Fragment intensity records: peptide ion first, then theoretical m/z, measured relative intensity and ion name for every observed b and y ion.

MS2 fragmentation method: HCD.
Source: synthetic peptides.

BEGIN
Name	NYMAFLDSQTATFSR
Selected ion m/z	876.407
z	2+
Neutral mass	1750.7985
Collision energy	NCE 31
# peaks
175.1190, 29.1 (y1); 262.1510, 16.7 (y2); 278.1135, 74.5 (b2); 409.1540, 100.0 (b3); 409.2194, 18.3 (y3); 480.1911, 36.4 (b4)
510.2671, 10.8 (y4); 581.3042, 12.0 (y5); 627.2595, 5.6 (b5); 682.3519, 18.2 (y6); 740.3436, 2.1 (b6); 810.4105, 10.2 (y7)
897.4424, 49.0 (y8); 1012.4694, 68.0 (y9); 1125.5535, 47.2 (y10); 1242.5459, 1.5 (b11); 1272.6219, 46.7 (y11); 1343.6591, 66.2 (y12)
1474.6995, 29.0 (y13)
END

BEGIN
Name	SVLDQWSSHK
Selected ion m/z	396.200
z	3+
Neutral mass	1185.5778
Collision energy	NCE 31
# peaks
147.1128, 59.8 (y1); 187.1077, 100.0 (b2); 284.1717, 40.5 (y2); 371.2037, 11.0 (y3); 386.6905, 12.0 (y6^2+); 444.2039, 40.4 (y7^2+)
458.2358, 57.7 (y4); 500.7460, 67.2 (y8^2+); 543.2773, 26.8 (b5); 550.2802, 12.8 (y9^2+); 644.3151, 59.0 (y5); 772.3737, 11.9 (y6)
887.4006, 22.7 (y7)
END

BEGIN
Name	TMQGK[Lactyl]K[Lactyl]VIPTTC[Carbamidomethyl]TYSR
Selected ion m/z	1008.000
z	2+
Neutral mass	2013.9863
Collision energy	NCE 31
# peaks
175.1190, 70.6 (y1); 233.0954, 4.2 (b2); 262.1510, 17.4 (y2); 361.1540, 43.3 (b3); 418.1755, 24.2 (b4); 425.2143, 36.3 (y3)
526.2620, 14.0 (y4); 599.3002, 13.3 (y10^2+); 618.2916, 59.1 (b5); 818.4077, 51.4 (b6); 827.9271, 26.1 (y13^2+); 917.4761, 100.0 (b7)
1030.5602, 48.7 (b8); 1098.5248, 6.8 (y9); 1127.6129, 8.7 (b9); 1654.8469, 9.8 (y13)
END

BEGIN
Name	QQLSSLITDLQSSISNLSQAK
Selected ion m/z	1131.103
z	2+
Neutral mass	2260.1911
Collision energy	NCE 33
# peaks
147.1128, 8.8 (y1); 218.1499, 23.6 (y2); 257.1244, 70.3 (b2); 346.2085, 13.1 (y3); 370.2085, 36.5 (b3); 433.2405, 72.6 (y4)
457.2405, 10.9 (b4); 544.2725, 7.8 (b5); 546.3246, 34.6 (y5); 657.3566, 15.9 (b6); 660.3675, 35.1 (y6); 747.3995, 77.1 (y7)
770.4407, 4.0 (b7); 860.4836, 26.4 (y8); 947.5156, 43.6 (y9); 1034.5476, 71.7 (y10); 1099.5994, 8.8 (b10); 1162.6062, 32.6 (y11)
1275.6903, 38.3 (y12); 1390.7173, 36.8 (y13); 1491.7649, 100.0 (y14); 1604.8490, 49.3 (y15); 1717.9331, 11.2 (y16); 1804.9651, 6.5 (y17)
1891.9971, 12.5 (y18)
END

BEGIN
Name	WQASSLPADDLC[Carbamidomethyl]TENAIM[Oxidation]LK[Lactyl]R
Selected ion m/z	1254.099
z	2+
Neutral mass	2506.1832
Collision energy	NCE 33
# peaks
175.1190, 32.3 (y1); 315.1452, 100.0 (b2); 375.2350, 16.8 (y2); 386.1823, 43.1 (b3); 473.2143, 11.6 (b4); 488.3191, 18.7 (y3)
560.2463, 4.3 (b5); 635.3545, 25.3 (y4); 673.3304, 14.1 (b6); 748.4386, 13.8 (y5); 819.4757, 19.7 (y6); 933.5186, 18.8 (y7)
1062.5612, 13.5 (y8); 1163.6089, 22.0 (y9)
END

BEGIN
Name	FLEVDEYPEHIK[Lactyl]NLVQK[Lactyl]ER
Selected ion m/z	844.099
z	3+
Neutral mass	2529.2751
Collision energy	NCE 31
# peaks
175.1190, 100.0 (y1); 261.1598, 44.7 (b2); 304.1616, 7.9 (y2); 390.2024, 56.2 (b3); 504.2776, 5.9 (y3); 630.2826, 17.9 (b10^2+)
632.3362, 9.6 (y4); 704.8990, 5.1 (y10^2+); 731.4046, 3.9 (y5); 733.3403, 2.7 (b6); 817.9467, 46.2 (y12^2+); 899.4783, 51.3 (y13^2+)
958.5316, 18.0 (y7); 963.9996, 30.4 (y14^2+); 1021.5131, 49.0 (y15^2+); 1071.0472, 8.6 (y16^2+); 1135.5686, 37.8 (y17^2+); 1158.6477, 14.8 (y8)
1271.7318, 6.0 (y9); 1408.7906, 0.9 (y10); 1634.8860, 6.1 (y12)
END

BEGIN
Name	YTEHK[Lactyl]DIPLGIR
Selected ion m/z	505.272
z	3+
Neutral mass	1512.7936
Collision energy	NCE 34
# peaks
175.1190, 20.3 (y1); 265.1183, 3.1 (b2); 278.1843, 25.9 (y5^2+); 288.2030, 18.9 (y2); 345.2245, 34.1 (y3); 366.1716, 0.9 (b5^2+)
423.6851, 11.2 (b6^2+); 458.3085, 38.9 (y4); 531.2198, 5.1 (b4); 555.3613, 100.0 (y5); 560.8273, 5.3 (y9^2+); 668.4454, 5.8 (y6)
675.8724, 3.0 (y11^2+); 731.3359, 7.1 (b5); 783.4723, 6.6 (y7); 846.3628, 52.1 (b6); 959.4469, 10.3 (b7); 983.5884, 5.4 (y8)
1120.6473, 0.8 (y9)
END

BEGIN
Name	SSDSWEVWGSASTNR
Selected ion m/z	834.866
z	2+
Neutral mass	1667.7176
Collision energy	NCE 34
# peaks
175.0713, 6.1 (b2); 175.1190, 11.5 (y1); 289.1619, 3.1 (y2); 290.0983, 7.1 (b3); 377.1303, 8.9 (b4); 390.2096, 3.9 (y3)
477.2416, 10.2 (y4); 548.2787, 8.2 (y5); 563.2096, 3.1 (b5); 635.3107, 12.5 (y6); 692.2522, 5.1 (b6); 692.3322, 68.8 (y7)
791.3206, 2.5 (b7); 878.4115, 100.0 (y8); 977.4799, 47.9 (y9); 1034.4214, 1.2 (b9); 1106.5225, 42.4 (y10); 1292.6018, 11.3 (y11)
1379.6339, 3.3 (y12)
END

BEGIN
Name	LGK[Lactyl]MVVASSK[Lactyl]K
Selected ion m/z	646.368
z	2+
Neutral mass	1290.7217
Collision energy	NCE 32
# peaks
147.1128, 9.8 (y1); 171.1128, 7.2 (b2); 301.1725, 0.1 (b5^2+); 347.2289, 13.1 (y2); 371.2289, 100.0 (b3); 434.2609, 15.8 (y3)
502.2694, 15.2 (b4); 521.2930, 29.7 (y4); 561.3154, 6.9 (y9^2+); 589.8261, 0.7 (y10^2+); 592.3301, 51.7 (y5); 601.3378, 9.3 (b5)
691.3985, 73.0 (y6); 700.4062, 2.7 (b6); 771.4433, 1.5 (b7); 790.4669, 61.6 (y7); 858.4753, 0.1 (b8); 921.5074, 63.8 (y8)
1121.6234, 5.3 (y9); 1178.6449, 14.2 (y10)
END

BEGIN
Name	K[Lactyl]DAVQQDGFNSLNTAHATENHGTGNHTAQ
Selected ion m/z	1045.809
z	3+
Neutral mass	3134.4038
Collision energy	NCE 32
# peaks
147.0764, 5.0 (y1); 218.1135, 1.3 (y2); 316.1503, 35.5 (b2); 319.1612, 4.1 (y3); 387.1874, 100.0 (b3); 429.2036, 1.1 (b7^2+)
456.2201, 2.2 (y4); 486.2558, 45.3 (b4); 614.3144, 23.9 (b5); 627.2845, 12.8 (y6); 633.7766, 4.1 (y12^2+); 669.2951, 3.4 (y13^2+)
737.8245, 4.3 (y14^2+); 742.3730, 3.4 (b6); 773.3431, 2.1 (y15^2+); 785.3536, 13.3 (y8); 823.8669, 10.9 (y16^2+); 857.4000, 2.8 (b7)
880.8884, 1.4 (y17^2+); 914.4214, 3.4 (b8); 922.4126, 4.7 (y9); 980.9464, 1.5 (y19^2+); 1036.4554, 7.5 (y10); 1037.9679, 4.6 (y20^2+)
1050.4851, 0.9 (b19^2+); 1061.4899, 2.8 (b9); 1111.5021, 2.5 (y21^2+); 1140.0128, 37.9 (y22^2+); 1165.4980, 1.0 (y11); 1175.5327, 4.0 (b10)
1197.5264, 18.8 (y23^2+); 1261.5557, 12.6 (y24^2+); 1262.5648, 5.9 (b11); 1266.5458, 5.7 (y12); 1325.5848, 15.9 (y25^2+); 1337.5829, 4.4 (y13)
1375.1191, 7.7 (y26^2+); 1410.6377, 11.4 (y27^2+); 1459.6560, 3.5 (b27^2+); 1468.1511, 1.8 (y28^2+); 1545.6790, 2.8 (y15); 1646.7266, 1.0 (y16)
1661.7766, 1.8 (b15); 1760.7695, 3.1 (y17); 1798.8354, 1.9 (b16); 1869.8726, 2.9 (b17)
END

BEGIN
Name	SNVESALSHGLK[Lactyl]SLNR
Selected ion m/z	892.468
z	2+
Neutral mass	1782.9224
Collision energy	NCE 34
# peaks
175.1190, 100.0 (y1); 202.0822, 97.2 (b2); 301.1506, 29.5 (b3); 859.4996, 74.9 (y7); 996.5585, 80.5 (y8); 1083.5906, 94.3 (y9)
1354.7438, 45.8 (y12); 1483.7864, 38.1 (y13)
END

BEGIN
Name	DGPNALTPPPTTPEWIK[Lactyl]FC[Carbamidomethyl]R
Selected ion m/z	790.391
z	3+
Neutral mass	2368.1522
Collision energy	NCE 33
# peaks
173.0557, 5.0 (b2); 175.1190, 100.0 (y1); 270.1085, 7.1 (b3); 384.1514, 6.8 (b4); 455.1885, 21.5 (b5); 568.2725, 16.3 (b6)
669.3203, 27.5 (b7); 766.3730, 10.4 (b8); 1061.5262, 5.7 (b11)
END

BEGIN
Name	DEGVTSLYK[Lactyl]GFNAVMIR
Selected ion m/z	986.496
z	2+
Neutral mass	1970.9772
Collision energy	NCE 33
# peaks
175.1190, 100.0 (y1); 245.0768, 11.7 (b2); 288.2030, 8.0 (y2); 302.0983, 17.6 (b3); 401.1667, 11.3 (b4); 419.2435, 7.0 (y3)
502.2144, 4.3 (b5); 518.3119, 3.5 (y4); 703.3920, 3.6 (y6); 907.4818, 21.4 (y8); 1107.5979, 12.8 (y9); 1270.6613, 14.1 (y10)
1383.7454, 3.6 (y11); 1470.7773, 7.5 (y12)
END